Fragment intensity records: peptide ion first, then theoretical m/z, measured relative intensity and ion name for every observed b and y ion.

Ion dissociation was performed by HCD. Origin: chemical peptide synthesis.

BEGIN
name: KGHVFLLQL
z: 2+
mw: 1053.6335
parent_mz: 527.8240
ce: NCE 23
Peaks
(132.102,8) = y1, (186.124,1) = b2, (260.160,19) = y2, (323.183,3) = b3, (341.705,2) = b6++, (373.245,6) = y3, (398.247,17) = b7++, (422.251,10) = b4
(462.277,100) = b8++, (486.329,2) = y4, (569.319,7) = b5, (633.397,5) = y5, (682.404,16) = b6, (732.465,1) = y6, (795.488,41) = b7, (869.524,1) = y7
(923.546,14) = b8, (926.546,1) = y8
END

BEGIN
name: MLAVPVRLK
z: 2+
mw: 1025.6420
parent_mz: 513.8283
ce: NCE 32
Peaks
(147.113,1) = y1, (245.132,35) = b2, (306.713,9) = y5++, (316.169,50) = b3, (356.247,2) = y6++, (391.766,1) = y7++, (415.237,3) = b4, (416.298,1) = y3
(448.308,3) = y8++, (515.366,1) = y4, (612.419,100) = y5, (711.488,15) = y6, (782.525,53) = y7, (880.544,1) = b8, (895.609,7) = y8
END

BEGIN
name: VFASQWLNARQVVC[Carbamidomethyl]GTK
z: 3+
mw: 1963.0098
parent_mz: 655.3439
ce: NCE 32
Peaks
(147.113,13) = y1, (247.144,38) = b2, (248.160,4) = y2, (305.182,10) = y3, (318.181,8) = b3, (405.213,1) = b4, (465.213,19) = y4, (509.777,2) = y9++
(533.272,1) = b5, (564.281,8) = y5, (566.798,10) = y10++, (623.340,16) = y11++, (651.341,1) = b11++, (663.349,2) = y6, (716.380,33) = y12++, (780.409,15) = y13++
(791.408,2) = y7, (823.925,45) = y14++, (859.444,100) = y15++, (909.459,1) = b16++, (932.978,23) = y16++, (1018.546,3) = y9, (1132.589,6) = y10, (1245.673,4) = y11
(1400.743,1) = b12, (1431.753,2) = y12
END

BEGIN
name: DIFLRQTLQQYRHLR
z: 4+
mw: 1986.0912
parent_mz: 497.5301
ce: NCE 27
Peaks
(175.119,1) = y1, (229.118,5) = b2, (288.203,1) = y2, (376.187,1) = b3, (436.746,1) = y6++, (437.743,1) = b7++, (500.283,3) = y11+++, (500.775,3) = y7++
(537.978,12) = y12+++, (557.317,2) = y8++, (558.314,1) = b9++, (587.001,100) = y13+++, (607.841,1) = y9++, (624.695,1) = y14+++, (645.372,1) = b5, (671.871,1) = y10++
END